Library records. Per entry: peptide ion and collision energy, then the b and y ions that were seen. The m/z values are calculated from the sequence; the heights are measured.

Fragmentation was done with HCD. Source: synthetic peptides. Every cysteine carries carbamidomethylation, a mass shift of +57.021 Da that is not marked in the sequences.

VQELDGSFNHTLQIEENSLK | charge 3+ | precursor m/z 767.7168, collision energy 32
(147.113) 29 <y1>
(228.134) 100 <b2>
(260.197) 15 <y2>
(347.229) 11 <y3>
(357.177) 33 <b3>
(461.272) 17 <y4>
(590.314) 11 <y5>
(656.349) 12 <y11^2+>
(713.370) 6 <y12^2+>
(719.357) 17 <y6>
(830.420) 7 <y14^2+>
(832.441) 15 <y7>
(858.931) 27 <y15^2+>
(876.410) 8 <b8>
(960.500) 16 <y8>
(972.987) 28 <y17^2+>
(1037.508) 41 <y18^2+>
(1073.584) 15 <y9>
(1174.631) 17 <y10>
(1311.690) 8 <y11>

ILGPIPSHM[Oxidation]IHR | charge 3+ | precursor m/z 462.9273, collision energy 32
(175.119) 16 <y1>
(227.175) 20 <b2>
(284.197) 3 <b3>
(312.178) 7 <y2>
(355.182) 15 <y5^2+>
(381.250) 3 <b4>
(398.698) 11 <y6^2+>
(425.262) 7 <y3>
(447.224) 100 <y7^2+>
(503.766) 4 <y8^2+>
(552.293) 2 <y9^2+>
(572.297) 8 <y4>
(580.803) 18 <y10^2+>
(637.345) 5 <y11^2+>
(709.356) 6 <y5>
(796.388) 8 <y6>
(893.441) 76 <y7>
(1006.525) 4 <y8>

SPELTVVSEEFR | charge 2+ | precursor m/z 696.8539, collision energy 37
(175.119) 36 <y1>
(185.092) 65 <b2>
(314.135) 88 <b3>
(322.187) 37 <y2>
(427.219) 11 <b4>
(451.230) 18 <y3>
(528.266) 6 <b5>
(580.273) 9 <y4>
(667.305) 42 <y5>
(766.373) 66 <y6>
(865.441) 59 <y7>
(966.489) 100 <y8>
(1079.573) 47 <y9>
(1208.616) 24 <y10>

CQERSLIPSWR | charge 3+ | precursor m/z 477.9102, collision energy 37
(175.119) 78 <y1>
(273.145) 13 <y4^2+>
(287.624) 5 <b4^2+>
(289.096) 3 <b2>
(331.140) 11 <b5^2+>
(361.198) 8 <y2>
(418.139) 1 <b3>
(448.230) 28 <y3>
(507.796) 2 <y8^2+>
(545.283) 100 <y4>
(572.317) 5 <y9^2+>
(574.240) 7 <b4>
(636.346) 4 <y10^2+>
(658.367) 4 <y5>
(661.272) 24 <b5>
(774.356) 31 <b6>
(858.483) 2 <y7>
(887.440) 2 <b7>

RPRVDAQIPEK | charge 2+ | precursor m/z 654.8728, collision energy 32
(147.113) 25 <y1>
(254.161) 10 <b2>
(276.155) 8 <y2>
(312.682) 8 <b5^2+>
(348.201) 2 <b6^2+>
(373.208) 100 <y3>
(412.230) 49 <b7^2+>
(468.772) 47 <b8^2+>
(486.292) 8 <y4>
(517.299) 16 <b9^2+>
(576.822) 2 <y10^2+>
(581.820) 60 <b10^2+>
(624.358) 41 <b5>
(685.388) 34 <y6>
(695.395) 2 <b6>
(823.453) 10 <b7>
(936.537) 33 <b8>
(1055.584) 4 <y9>
(1152.637) 5 <y10>
(1162.633) 2 <b10>

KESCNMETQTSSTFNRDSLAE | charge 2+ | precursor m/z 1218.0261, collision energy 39
(148.060) 36 <y1>
(219.098) 34 <y2>
(258.145) 90 <b2>
(345.177) 56 <b3>
(505.208) 52 <b4>
(619.250) 51 <b5>
(690.342) 47 <y6>
(750.291) 33 <b6>
(804.385) 68 <y7>
(879.333) 36 <b7>
(951.453) 40 <y8>
(1052.501) 56 <y9>
(1139.533) 65 <y10>
(1226.565) 94 <y11>
(1327.612) 100 <y12>

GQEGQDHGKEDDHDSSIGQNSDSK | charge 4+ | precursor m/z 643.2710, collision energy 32
(147.113) 10 <y1>
(186.087) 87 <b2>
(234.145) 58 <y2>
(315.130) 10 <b3>
(436.204) 19 <y4>
(550.247) 24 <y5>
(637.784) 15 <y12^2+>
(652.616) 23 <y18^3+>
(695.297) 15 <y13^2+>
(717.287) 9 <b13^2+>
(735.327) 78 <y7>
(752.651) 49 <y21^3+>
(795.666) 100 <y22^3+>
(848.411) 15 <y8>
(861.833) 14 <b16^2+>
(909.890) 26 <y17^2+>
(1022.475) 15 <y10>
(1137.502) 15 <y11>

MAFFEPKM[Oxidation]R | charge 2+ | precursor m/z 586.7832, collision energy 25
(175.119) 7 <y1>
(203.085) 35 <b2>
(274.155) 2 <y4^2+>
(322.154) 3 <y2>
(338.676) 2 <y5^2+>
(350.153) 36 <b3>
(412.210) 18 <y6^2+>
(450.249) 2 <y3>
(485.744) 100 <y7^2+>
(497.222) 7 <b4>
(521.263) 45 <y8^2+>
(547.302) 73 <y4>
(626.264) 9 <b5>
(676.345) 38 <y5>
(823.413) 43 <y6>
(970.482) 26 <y7>
(998.447) 2 <b8>
(1041.519) 7 <y8>

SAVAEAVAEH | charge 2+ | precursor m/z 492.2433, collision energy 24
(156.077) 9 <y1>
(159.076) 37 <b2>
(258.145) 46 <b3>
(285.119) 7 <y2>
(328.156) 2 <y6^2+>
(329.182) 16 <b4>
(356.156) 18 <y3>
(363.674) 2 <y7^2+>
(413.209) 33 <y8^2+>
(455.225) 16 <y4>
(458.225) 8 <b5>
(526.262) 30 <y5>
(529.262) 6 <b6>
(628.330) 3 <b7>
(655.305) 51 <y6>
(726.342) 100 <y7>
(825.410) 31 <y8>

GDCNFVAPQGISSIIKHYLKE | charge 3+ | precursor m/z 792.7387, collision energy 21
(148.060) 2 <y1>
(173.056) 2 <b2>
(276.155) 1 <y2>
(333.086) 9 <b3>
(447.129) 6 <b4>
(594.198) 27 <b5>
(609.348) 2 <y10^2+>
(689.362) 2 <y5>
(693.266) 13 <b6>
(694.401) 1 <y12^2+>
(758.430) 1 <y13^2+>
(764.303) 7 <b7>
(806.956) 54 <y14^2+>
(842.475) 98 <y15^2+>
(892.009) 100 <y16^2+>
(930.541) 1 <y7>
(965.543) 23 <y17^2+>
(989.415) 1 <b9>
(1022.565) 22 <y18^2+>
(1102.580) 1 <y19^2+>